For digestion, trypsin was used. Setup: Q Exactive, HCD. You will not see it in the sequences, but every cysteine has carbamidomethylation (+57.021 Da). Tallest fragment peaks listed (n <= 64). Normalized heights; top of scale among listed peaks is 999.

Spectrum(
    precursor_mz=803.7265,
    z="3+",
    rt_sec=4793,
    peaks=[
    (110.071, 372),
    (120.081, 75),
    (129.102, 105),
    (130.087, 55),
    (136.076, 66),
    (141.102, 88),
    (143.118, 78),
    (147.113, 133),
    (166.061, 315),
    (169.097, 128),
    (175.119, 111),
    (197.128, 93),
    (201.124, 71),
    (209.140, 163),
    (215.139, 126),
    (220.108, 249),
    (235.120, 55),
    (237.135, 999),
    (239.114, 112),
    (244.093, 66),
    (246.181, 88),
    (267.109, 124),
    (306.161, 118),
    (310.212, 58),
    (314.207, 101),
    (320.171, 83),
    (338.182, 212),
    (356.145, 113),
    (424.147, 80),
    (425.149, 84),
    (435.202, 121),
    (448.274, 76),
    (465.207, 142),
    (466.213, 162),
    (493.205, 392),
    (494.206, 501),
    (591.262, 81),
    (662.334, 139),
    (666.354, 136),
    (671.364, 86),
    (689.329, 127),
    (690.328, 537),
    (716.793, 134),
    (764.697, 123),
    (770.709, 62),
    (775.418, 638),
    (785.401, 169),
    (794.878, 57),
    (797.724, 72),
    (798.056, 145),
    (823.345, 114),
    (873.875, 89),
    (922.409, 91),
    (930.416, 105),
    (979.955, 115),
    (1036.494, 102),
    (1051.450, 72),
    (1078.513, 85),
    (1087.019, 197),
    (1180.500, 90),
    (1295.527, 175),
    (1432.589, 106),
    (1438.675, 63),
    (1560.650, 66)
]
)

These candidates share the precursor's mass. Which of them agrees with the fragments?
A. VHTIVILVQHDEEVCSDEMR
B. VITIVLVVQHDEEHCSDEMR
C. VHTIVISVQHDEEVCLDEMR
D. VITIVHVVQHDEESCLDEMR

Choice C (VHTIVISVQHDEEVCLDEMR). The number of matched b and y ions is 10 for A, 4 for B, 18 for C and 6 for D.

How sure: very high
Matched peaks:
mz,ion
110.071,immonium H
175.119,y1
197.128,int. TI-H2O
201.124,int. IS
209.140,a2
215.139,int. TI
237.135,b2
239.114,int. HT
267.109,y4-NH3(2+)
306.161,y2
314.207,int. TIV
320.171,b3-H2O
338.182,b3
435.202,y3
716.793,y11(2+)
785.401,b14-NH3(2+)
797.724,prec-H2O(3+)
798.056,prec-NH3(3+)
823.345,y6
873.875,y14(2+)
922.409,y7
930.416,y15(2+)
979.955,y16(2+)
1036.494,y17(2+)
1051.450,y8
1078.513,y18-NH3(2+)
1087.019,y18(2+)
1180.500,y9
1295.527,y10
1432.589,y11
1560.650,y12